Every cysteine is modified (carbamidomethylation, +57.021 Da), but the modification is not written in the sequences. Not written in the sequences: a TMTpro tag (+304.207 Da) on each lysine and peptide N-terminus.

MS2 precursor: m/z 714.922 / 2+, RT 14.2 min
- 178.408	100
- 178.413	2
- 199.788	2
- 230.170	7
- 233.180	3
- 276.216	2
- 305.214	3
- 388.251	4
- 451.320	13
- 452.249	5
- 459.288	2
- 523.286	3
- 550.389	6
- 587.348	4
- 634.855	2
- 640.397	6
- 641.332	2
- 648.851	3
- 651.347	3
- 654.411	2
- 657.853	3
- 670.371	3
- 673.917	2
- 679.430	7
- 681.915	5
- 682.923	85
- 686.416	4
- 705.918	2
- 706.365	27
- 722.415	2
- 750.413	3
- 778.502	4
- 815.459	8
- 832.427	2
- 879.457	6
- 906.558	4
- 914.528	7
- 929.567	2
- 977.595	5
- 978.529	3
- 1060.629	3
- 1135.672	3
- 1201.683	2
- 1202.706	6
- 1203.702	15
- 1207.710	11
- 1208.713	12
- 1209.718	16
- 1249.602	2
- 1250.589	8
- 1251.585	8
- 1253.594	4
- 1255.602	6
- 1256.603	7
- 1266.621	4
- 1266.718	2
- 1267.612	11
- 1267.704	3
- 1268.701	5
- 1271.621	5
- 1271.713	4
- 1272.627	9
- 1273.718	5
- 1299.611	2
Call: M[+15.9949]AQVEVK
Certainty: 0.90
Formula: C50[13C]14H111N11[15N]4O18S
Calculated monoisotopic mass: 1427.8303 Da
Matched intensity: 35%
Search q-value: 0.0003
Protein's organism: Homo sapiens
Precursor neutral mass: 1427.829 Da
Peptide ends: one end was not made by the enzyme
Order taken from the database: none
Labelled peaks: {"y1 +K": 451.320, "y2 +V": 550.389, "y3 +E": 679.430, "y4 +V": 778.502, "y5 +Q": 906.558, "y6 +A": 977.595, "b1 +M[+15.9949]": 452.249, "b2 +A": 523.286, "b3 +Q": 651.347, "b4 +V": 750.413, "b5 +E": 879.457, "b6 +V": 978.529, "b2-CH4SO": 459.288, "b3-CH4SO": 587.348, "b4-CH4SO": 686.416, "b5-CH4SO": 815.459, "b6-CH4SO": 914.528, "a4": 722.415, "parent-CH4SO^2": 682.923, "parent-H2O^2": 705.918, "tag ion": 305.214}

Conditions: Origin (species): Homo sapiens. Sample conditions: strain: HCT116; material: cell lysate; extract: soluble fraction after 48-58 °C heat gradient; multiplexed treatments: water control, O-acetyl-ADP-ribose, ADP-ribose, nicotinamide, NAD, AMP (1 mM each). Digestion of the proteins employed trypsin. Which instrument and fragmentation? Orbitrap Fusion Lumos and HCD.